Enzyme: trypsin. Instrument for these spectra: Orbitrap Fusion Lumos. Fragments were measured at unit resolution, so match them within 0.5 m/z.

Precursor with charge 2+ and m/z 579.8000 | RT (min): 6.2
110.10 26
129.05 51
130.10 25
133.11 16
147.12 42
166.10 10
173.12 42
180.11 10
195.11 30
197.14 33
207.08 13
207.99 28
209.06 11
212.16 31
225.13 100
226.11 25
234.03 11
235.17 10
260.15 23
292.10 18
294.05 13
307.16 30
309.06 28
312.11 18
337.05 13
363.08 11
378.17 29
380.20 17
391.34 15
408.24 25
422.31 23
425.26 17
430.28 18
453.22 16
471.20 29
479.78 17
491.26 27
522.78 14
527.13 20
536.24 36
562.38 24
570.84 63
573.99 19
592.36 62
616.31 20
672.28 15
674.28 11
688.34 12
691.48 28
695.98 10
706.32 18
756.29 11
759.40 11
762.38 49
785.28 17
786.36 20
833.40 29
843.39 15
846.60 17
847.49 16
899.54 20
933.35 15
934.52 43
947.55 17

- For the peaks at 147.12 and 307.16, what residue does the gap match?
  The gap equals 160.04 and corresponds to cysteine (C) with carbamidomethylation, which has a residue mass of 160.03.

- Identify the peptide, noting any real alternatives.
  NPNAAVTLAC(+57.02)K, almost certain

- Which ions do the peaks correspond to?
  570.84: parent-18^2; 592.36: y5; 129.05: y1-18; 762.38: y7; 147.12: y1; 212.16: b2; 307.16: y2; 195.11: b2-17; 833.40: y8; 378.17: y3; 691.48: y6; 309.06: b3-17; 491.26: y4; 947.55: y9; 380.20: b4-17; 522.78: y10^2

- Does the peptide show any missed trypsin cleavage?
  None were missed.